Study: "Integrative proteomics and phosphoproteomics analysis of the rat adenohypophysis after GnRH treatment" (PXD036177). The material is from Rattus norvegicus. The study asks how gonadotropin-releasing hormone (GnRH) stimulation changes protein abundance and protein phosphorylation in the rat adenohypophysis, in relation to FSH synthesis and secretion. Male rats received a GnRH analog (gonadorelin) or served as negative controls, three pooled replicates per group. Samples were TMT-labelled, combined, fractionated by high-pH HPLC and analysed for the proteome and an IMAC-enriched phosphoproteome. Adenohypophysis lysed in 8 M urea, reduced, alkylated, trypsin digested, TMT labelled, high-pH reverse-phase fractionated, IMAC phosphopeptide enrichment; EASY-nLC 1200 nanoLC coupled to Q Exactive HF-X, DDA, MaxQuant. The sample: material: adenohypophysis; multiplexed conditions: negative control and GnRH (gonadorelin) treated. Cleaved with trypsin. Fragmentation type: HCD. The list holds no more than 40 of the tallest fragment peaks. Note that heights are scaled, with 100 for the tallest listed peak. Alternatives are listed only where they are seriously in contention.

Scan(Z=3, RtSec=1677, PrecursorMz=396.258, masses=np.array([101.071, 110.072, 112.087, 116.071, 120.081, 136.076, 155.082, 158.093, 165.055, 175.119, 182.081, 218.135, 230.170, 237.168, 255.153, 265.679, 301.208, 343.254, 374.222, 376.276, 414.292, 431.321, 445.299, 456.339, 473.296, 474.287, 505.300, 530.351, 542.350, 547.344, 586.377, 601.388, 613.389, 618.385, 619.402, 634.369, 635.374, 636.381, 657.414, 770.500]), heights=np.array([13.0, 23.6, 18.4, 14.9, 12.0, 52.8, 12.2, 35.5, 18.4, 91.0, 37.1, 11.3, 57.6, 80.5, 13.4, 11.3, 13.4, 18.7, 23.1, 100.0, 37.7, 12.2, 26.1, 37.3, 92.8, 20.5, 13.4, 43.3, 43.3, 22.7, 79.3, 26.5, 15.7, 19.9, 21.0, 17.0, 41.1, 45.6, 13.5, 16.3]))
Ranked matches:
1) [+229.1629]-GSVLAGPK[+229.1629] [secure]
Mods: a TMT 6/10/11-plex tag on the N-terminus and a TMT 6/10/11-plex tag on K8 | Elemental formula: C48[13C]8H97N11[15N]2O14 | Share of listed intensity explained: 42% | Backbone bonds with an ion: 6 of 7 | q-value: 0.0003 | From protein: Wiskott-Aldrich syndrome protein family member (Wasf2, Q5FWU0) | Position in protein: 283-290 | Taxon: Rattus norvegicus | Measured neutral mass: 1185.752 Da | Order not fixed by the main ion series: G1-S2
Peak annotations: 230.170 [intact tag] | 237.168 [y2(2+)] | 265.679 [y3(2+)] | 374.222 [b2] | 376.276 [y1] | 445.299 [a3] | 473.296 [b3] | 530.351 [y3] | 586.377 [b4] | 601.388 [y4] | 657.414 [b5]